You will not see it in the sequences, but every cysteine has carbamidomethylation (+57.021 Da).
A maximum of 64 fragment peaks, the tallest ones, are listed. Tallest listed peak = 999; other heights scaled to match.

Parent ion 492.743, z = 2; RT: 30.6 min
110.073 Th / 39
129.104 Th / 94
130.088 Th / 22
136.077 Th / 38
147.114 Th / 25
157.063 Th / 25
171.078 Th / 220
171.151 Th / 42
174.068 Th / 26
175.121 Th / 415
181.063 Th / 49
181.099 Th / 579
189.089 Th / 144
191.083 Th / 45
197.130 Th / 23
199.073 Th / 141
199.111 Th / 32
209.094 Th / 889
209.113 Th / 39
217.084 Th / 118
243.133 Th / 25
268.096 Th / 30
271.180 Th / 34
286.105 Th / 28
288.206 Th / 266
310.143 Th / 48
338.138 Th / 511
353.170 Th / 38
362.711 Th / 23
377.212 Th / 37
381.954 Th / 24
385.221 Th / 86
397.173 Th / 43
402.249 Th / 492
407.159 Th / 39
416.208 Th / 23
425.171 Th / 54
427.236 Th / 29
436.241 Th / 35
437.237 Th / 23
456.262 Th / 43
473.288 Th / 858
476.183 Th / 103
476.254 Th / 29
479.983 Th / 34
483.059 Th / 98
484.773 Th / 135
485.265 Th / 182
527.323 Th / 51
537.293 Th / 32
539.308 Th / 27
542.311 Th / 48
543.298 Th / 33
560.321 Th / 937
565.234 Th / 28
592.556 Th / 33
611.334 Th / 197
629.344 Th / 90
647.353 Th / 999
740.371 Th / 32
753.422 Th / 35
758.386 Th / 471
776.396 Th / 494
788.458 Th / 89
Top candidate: [Gln->pyro-Glu]-QPESSANIR (confident, 99%)
Modifications: cyclisation to pyroglutamate on the N-terminus; Molecular formula: C40H65N13O16; Calculated mass: 983.4672 Da; Intensity explained: 79%; Backbone bonds with an ion: 7 of 8; Protein: Fc receptor-like protein 2 (FCRL2, Q96LA5); Location: 482-490; Protein's organism: Homo sapiens
Labelled peaks:
110.073 Th / 39 unassigned
129.104 Th / 94 unassigned
130.088 Th / 22 unassigned
136.077 Th / 38 unassigned
147.114 Th / 25 unassigned
157.063 Th / 25 unassigned
171.078 Th / 220 unassigned
171.151 Th / 42 unassigned
174.068 Th / 26 unassigned
175.121 Th / 415 y1
181.063 Th / 49 unassigned
181.099 Th / 579 a2
189.089 Th / 144 internal ES-CO
191.083 Th / 45 b2-H2O
197.130 Th / 23 unassigned
199.073 Th / 141 internal ES-H2O
199.111 Th / 32 unassigned
209.094 Th / 889 b2
209.113 Th / 39 unassigned
217.084 Th / 118 internal ES
243.133 Th / 25 unassigned
268.096 Th / 30 unassigned
271.180 Th / 34 y2-NH3
286.105 Th / 28 unassigned
288.206 Th / 266 y2
310.143 Th / 48 a3
338.138 Th / 511 b3
353.170 Th / 38 unassigned
362.711 Th / 23 unassigned
377.212 Th / 37 unassigned
381.954 Th / 24 unassigned
385.221 Th / 86 y3-NH3
397.173 Th / 43 a4
402.249 Th / 492 y3
407.159 Th / 39 b4-H2O
416.208 Th / 23 unassigned
425.171 Th / 54 b4
427.236 Th / 29 unassigned
436.241 Th / 35 unassigned
437.237 Th / 23 unassigned
456.262 Th / 43 y4-NH3
473.288 Th / 858 y4
476.183 Th / 103 unassigned
476.254 Th / 29 unassigned
479.983 Th / 34 unassigned
483.059 Th / 98 unassigned
484.773 Th / 135 unassigned
485.265 Th / 182 unassigned
527.323 Th / 51 unassigned
537.293 Th / 32 unassigned
539.308 Th / 27 unassigned
542.311 Th / 48 y5-H2O
543.298 Th / 33 y5-NH3
560.321 Th / 937 y5
565.234 Th / 28 b6-H2O
592.556 Th / 33 unassigned
611.334 Th / 197 unassigned
629.344 Th / 90 y6-H2O
647.353 Th / 999 y6
740.371 Th / 32 unassigned
753.422 Th / 35 unassigned
758.386 Th / 471 y7-H2O
776.396 Th / 494 y7
788.458 Th / 89 unassigned

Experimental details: The material is from Homo sapiens. Dissociation method: HCD.